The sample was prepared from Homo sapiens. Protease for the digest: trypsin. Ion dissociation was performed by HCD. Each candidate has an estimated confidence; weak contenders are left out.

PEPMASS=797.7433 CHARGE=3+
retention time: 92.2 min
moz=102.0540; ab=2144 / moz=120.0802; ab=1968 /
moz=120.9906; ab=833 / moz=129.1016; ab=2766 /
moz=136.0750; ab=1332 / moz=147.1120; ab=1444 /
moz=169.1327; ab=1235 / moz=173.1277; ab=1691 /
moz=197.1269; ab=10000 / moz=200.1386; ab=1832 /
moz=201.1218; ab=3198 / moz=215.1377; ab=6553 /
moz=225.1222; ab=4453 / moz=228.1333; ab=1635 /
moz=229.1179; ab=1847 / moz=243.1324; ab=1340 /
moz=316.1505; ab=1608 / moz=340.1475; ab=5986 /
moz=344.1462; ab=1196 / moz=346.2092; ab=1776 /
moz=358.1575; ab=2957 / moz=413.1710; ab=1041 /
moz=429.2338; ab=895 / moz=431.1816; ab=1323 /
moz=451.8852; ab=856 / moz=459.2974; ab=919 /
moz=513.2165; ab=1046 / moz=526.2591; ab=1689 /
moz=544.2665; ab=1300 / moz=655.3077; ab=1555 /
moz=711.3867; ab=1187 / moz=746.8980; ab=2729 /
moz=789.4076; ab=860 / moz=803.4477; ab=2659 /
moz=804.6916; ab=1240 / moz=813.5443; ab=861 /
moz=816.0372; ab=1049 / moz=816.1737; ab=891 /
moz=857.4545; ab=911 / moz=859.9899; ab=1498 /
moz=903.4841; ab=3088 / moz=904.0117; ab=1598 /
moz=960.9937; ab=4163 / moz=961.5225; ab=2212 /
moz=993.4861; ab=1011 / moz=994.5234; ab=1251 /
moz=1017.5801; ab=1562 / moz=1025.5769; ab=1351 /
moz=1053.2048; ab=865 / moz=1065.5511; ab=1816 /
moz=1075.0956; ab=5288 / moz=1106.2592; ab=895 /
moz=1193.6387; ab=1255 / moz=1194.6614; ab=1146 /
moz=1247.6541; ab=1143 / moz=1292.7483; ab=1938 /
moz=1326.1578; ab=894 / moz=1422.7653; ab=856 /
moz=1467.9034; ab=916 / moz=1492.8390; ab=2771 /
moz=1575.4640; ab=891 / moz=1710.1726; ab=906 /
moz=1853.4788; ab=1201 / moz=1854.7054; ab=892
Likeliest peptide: [+42.0106]-SLDLDSIIAEVKAQYEDIAQK
Match confidence: 90%
Modifications: acetylation on the N-terminus
Formula: C105H171N25O38
Precursor mass error: -5.7 ppm
Bond coverage: 9 of 20
Species: Homo sapiens
Stretches of unproven order: S1-L2, S6-I8, A9-V11, K12-D17, A19-Q20
Fragment annotation: 102.0540 a1; 129.1016 y1-H2O; 136.0750 immonium Y; 147.1120 y1; 215.1377 a2; 225.1222 b2-H2O; 243.1324 b2; 316.1505 int LDS; 340.1475 b3-H2O; 344.1462 int DLD; 346.2092 y3; 358.1575 b3; 429.2338 int LDSI; 459.2974 y4; 746.8980 y13²⁺; 903.4841 y16²⁺; 960.9937 y17²⁺; 1193.6387 y10